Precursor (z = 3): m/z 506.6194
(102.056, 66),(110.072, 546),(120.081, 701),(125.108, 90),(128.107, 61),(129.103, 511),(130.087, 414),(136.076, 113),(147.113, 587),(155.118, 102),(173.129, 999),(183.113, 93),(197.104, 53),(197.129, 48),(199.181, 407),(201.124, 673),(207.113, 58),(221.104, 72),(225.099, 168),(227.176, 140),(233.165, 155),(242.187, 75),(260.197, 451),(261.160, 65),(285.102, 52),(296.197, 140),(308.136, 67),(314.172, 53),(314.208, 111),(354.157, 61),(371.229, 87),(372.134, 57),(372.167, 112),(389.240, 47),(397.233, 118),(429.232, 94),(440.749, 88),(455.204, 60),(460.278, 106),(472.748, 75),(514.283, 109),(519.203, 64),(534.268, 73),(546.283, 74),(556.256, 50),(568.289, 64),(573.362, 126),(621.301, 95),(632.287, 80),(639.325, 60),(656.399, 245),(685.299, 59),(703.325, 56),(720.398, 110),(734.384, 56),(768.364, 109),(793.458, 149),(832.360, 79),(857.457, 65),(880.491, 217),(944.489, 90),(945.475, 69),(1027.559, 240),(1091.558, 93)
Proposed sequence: LSLIFSHM(+15.99)LAEIK
Certainty: moderate
Competing matches: LSLIFSHM(+15.99)LAELK - very low
Peaks accounted for for the first candidate: 147.113 y_1, 260.197 y_2, 389.240 y_3, 460.278 y_4, 573.362 y_5, 720.398 y_6, 857.457 y_7, 429.232 y_7^2, 944.489 y_8, 472.748 y_8^2, 1091.558 y_9, 546.283 y_9^2, 201.124 b_2, 314.208 b_3, 129.103 y_1-H2O, 130.087 y_1-NH3, 242.187 y_2-H2O, 371.229 y_3-H2O, 656.399 y_6-CH4SO, 793.458 y_7-CH4SO, 397.233 y_7-CH4SO^2, 880.491 y_8-CH4SO, 440.749 y_8-CH4SO^2, 1027.559 y_9-CH4SO, 514.283 y_9-CH4SO^2, 183.113 b_2-H2O, 296.197 b_3-H2O, 173.129 a_2, 197.104 internal-SH-CO, 199.181 internal-LI-CO, 225.099 internal-SH, 227.176 internal-LI, 233.165 internal-IF-CO, 261.160 internal-IF, 285.102 internal-HM(+15.99), 314.172 internal-LAE, 354.157 internal-FSH-H2O, 372.134 internal-SHM(+15.99), 372.167 internal-FSH, 519.203 internal-FSHM(+15.99), 102.056 imm E, 110.072 imm H, 120.081 imm F

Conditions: Species of origin: Homo sapiens. Experimental condition: material: cells; method: Q Exactive LC-MS/MS. Which fragmentation method? HCD.